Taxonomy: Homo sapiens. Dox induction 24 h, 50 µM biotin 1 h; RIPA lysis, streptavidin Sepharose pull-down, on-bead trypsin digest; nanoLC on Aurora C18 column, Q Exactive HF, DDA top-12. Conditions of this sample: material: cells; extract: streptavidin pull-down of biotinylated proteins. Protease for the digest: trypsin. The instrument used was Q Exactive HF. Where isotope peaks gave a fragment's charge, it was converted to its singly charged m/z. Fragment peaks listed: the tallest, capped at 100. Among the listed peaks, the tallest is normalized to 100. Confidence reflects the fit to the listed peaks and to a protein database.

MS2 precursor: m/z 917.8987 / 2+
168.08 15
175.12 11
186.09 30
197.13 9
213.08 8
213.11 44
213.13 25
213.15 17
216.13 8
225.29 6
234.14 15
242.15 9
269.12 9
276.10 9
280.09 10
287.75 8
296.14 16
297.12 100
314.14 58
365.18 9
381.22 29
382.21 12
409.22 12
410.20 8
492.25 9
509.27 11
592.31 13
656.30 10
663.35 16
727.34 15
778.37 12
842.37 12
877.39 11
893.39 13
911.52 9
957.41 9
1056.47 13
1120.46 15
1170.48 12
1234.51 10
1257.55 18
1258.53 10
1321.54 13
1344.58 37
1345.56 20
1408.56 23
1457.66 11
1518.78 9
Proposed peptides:
* QGQISSNYDDAM(ox)QFSK	near certain, 99%
PTMs: oxidation on M12 | Calculated monoisotopic mass: 1833.7839 Da | Intensity explained: 64% | Backbone bonds with an ion: 13 of 15 | Neutral mass: 1833.783 Da
Interpreted peaks: [(168.08, "b2-H2O"), (186.09, "b2"), (216.13, "y2-H2O"), (234.14, "y2"), (242.15, "internal QI"), (276.10, "internal M(ox)Q"), (296.14, "b3-H2O"), (297.12, "b3-NH3"), (314.14, "b3"), (381.22, "y3"), (409.22, "b4-H2O"), (410.20, "b4-NH3"), (492.25, "y4-NH3"), (509.27, "y4"), (592.31, "y5-CH4SO"), (656.30, "y5"), (663.35, "y6-CH4SO"), (727.34, "y6"), (778.37, "y7-CH4SO"), (842.37, "y7"), (893.39, "y8-CH4SO"), (957.41, "y8"), (1056.47, "y9-CH4SO"), (1120.46, "y9"), (1234.51, "y10"), (1321.54, "y11"), (1408.56, "y12"), (1457.66, "y13-CH4SO")]